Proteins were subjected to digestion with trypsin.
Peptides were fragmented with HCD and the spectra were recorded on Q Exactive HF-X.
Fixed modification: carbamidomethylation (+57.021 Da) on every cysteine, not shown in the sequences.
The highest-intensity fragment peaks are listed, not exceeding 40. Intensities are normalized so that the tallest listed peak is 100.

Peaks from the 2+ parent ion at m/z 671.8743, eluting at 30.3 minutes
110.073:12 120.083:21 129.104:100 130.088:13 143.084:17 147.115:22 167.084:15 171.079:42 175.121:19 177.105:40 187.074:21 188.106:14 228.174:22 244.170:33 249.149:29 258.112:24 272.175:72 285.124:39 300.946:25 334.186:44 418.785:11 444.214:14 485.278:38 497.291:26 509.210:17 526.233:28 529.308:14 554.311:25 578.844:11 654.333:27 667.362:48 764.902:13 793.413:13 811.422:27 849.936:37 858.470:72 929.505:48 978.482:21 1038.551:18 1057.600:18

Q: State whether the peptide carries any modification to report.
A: The answer is no.

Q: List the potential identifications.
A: GEVKAPTVSETPK - 99%

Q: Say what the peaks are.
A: 147.115 (y1) | 244.170 (y2) | 858.470 (y8) | 929.505 (y9) | 1057.600 (y10) | 529.308 (y10^2) | 578.844 (y11^2) | 187.074 (b2) | 485.278 (b5) | 129.104 (y1-H2O) | 130.088 (y1-NH3)

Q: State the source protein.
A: Endopeptidase p60 (CNY62_03815, A0A1D2L2U8, Brochothrix thermosphacta), residues 278 to 290 (not unique: other genes encoding it, 1).